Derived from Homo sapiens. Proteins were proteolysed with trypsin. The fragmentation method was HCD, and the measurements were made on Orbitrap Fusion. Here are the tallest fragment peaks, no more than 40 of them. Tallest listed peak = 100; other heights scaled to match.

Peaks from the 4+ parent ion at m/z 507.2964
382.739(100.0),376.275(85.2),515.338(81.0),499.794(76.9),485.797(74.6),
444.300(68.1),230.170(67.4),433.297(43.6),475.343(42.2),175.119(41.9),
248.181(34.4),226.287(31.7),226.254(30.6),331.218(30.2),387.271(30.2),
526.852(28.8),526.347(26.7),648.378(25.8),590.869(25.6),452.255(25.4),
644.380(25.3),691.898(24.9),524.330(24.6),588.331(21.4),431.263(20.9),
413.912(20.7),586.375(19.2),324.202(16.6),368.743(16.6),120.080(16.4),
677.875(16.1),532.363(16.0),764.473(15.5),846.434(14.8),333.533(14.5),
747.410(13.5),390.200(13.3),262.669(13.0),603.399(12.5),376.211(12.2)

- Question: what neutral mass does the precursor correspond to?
  2025.156 Da, i.e. (m/z − 1.00728) × 4.

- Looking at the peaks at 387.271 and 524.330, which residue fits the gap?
  The spacing comes out at 137.059. That corresponds to histidine (H), residue mass 137.059.

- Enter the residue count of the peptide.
  14 residues long.

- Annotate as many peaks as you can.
  y1 +R at 175.119, y3 +VL at 387.271, y4 +H at 524.330, y4++ at 262.669, y7++ +GK(tmt)L at 526.347, y8++ +E at 590.869, y9++ +D at 648.378, y10++ +S at 691.898, b1 +(tmt)-T at 331.218, b2 +L at 444.300, b3 +A at 515.338, b4 +E at 644.380, b6 +SD at 846.434, y11-H2O++ at 747.410, whole tag at 230.170, y7++ isotope at 526.852

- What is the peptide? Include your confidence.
  1. (tmt)-TLAESDEGK(tmt)LHVLR | 99%